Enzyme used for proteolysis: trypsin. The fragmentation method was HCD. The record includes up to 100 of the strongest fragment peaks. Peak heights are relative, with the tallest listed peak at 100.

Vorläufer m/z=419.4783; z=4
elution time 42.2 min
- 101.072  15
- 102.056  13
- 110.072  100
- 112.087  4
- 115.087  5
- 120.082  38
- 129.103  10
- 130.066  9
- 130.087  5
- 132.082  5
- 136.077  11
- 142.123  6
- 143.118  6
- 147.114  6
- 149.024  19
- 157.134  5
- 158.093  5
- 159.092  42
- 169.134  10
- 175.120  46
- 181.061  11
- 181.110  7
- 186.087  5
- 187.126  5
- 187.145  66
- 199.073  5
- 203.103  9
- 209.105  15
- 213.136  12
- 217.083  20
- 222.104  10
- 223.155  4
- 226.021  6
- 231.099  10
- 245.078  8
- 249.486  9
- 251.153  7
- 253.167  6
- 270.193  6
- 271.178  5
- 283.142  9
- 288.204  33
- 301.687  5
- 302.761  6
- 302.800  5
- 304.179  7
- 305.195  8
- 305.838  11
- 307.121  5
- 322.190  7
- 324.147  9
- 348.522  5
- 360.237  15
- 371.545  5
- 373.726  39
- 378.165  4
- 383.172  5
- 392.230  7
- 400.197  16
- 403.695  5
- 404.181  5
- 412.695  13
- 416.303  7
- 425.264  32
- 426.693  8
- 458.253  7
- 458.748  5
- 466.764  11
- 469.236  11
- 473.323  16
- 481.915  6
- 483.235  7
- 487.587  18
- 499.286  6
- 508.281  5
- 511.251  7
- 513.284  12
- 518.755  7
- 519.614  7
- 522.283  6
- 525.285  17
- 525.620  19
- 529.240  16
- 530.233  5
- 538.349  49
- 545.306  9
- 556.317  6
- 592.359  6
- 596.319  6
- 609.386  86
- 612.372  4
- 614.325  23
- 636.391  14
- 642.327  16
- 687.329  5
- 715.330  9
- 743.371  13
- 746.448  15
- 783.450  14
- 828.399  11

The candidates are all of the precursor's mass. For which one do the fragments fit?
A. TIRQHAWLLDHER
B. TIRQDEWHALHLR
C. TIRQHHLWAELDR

Candidate B: TIRQDEWHALHLR. Ion matches (b and y): 4 for A, 15 for B and 3 for C.

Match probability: 99%
Matched peaks: 175.120 (y1+), 288.204 (y2+), 425.264 (y3+), 213.136 (y3++), 538.349 (y4+), 609.386 (y5+), 305.195 (y5++), 746.448 (y6+), 373.726 (y6++), 249.486 (y6+++), 466.764 (y7++), 487.587 (y11+++), 525.285 (y12+++), 614.325 (b5+), 743.371 (b6+), 158.093 (y1-NH3+), 270.193 (y2-H2O+), 271.178 (y2-NH3+), 592.359 (y5-NH3+), 458.253 (y7-NH3++), 522.283 (y8-H2O++), 596.319 (b5-H2O+), 187.145 (a2+), 181.110 (internal HA-CO), 209.105 (internal HA), 217.083 (internal DE-CO), 223.155 (internal LH-CO), 245.078 (internal DE), 251.153 (internal LH), 322.190 (internal HAL), 324.147 (internal WH), 400.197 (internal RQD), 513.284 (internal IRQD), 529.240 (internal RQDE), 101.072 (Imm-Q), 102.056 (Imm-E), 110.072 (Imm-H), 112.087 (Imm-R-NH3), 159.092 (Imm-W), 525.620 (y12+++ isotope)